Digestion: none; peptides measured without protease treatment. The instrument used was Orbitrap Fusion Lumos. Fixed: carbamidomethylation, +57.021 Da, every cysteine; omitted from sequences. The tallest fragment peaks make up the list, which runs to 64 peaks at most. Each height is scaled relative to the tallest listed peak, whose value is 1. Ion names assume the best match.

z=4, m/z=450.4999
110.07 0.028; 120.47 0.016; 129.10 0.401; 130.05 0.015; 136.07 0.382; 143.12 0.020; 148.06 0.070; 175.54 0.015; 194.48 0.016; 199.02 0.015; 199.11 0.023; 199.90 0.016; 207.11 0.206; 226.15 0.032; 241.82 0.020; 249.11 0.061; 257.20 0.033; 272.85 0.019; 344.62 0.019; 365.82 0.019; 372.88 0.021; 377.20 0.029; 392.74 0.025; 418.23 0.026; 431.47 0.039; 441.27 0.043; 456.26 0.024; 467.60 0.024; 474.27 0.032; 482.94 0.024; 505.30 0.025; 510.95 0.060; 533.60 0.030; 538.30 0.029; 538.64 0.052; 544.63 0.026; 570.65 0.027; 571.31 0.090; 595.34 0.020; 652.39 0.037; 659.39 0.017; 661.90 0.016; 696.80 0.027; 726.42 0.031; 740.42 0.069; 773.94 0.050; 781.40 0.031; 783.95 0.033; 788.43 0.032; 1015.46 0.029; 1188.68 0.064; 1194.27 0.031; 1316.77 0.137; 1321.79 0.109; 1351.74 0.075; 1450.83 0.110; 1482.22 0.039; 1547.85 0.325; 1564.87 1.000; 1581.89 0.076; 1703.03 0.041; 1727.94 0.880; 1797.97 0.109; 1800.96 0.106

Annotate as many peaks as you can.
y1 (148.06), y2 (249.11), y3 (377.20), y4 (505.30), y6 (781.40), y10 (1321.79), y10+++ (441.27), y11 (1450.83), y12 (1564.87), y13 (1727.94), y1-H2O (130.05), y10-H2O++ (652.39), y12-NH3 (1547.85), y12-H2O++ (773.94), a2 (207.11), internal KK (257.20), immonium Y (136.07)

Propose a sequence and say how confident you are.
AYNEKRKKFEKKTE (confident)

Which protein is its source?
Methylsterol monooxygenase 1 (MSMO1, Q15800, Homo sapiens), residues 280 to 293.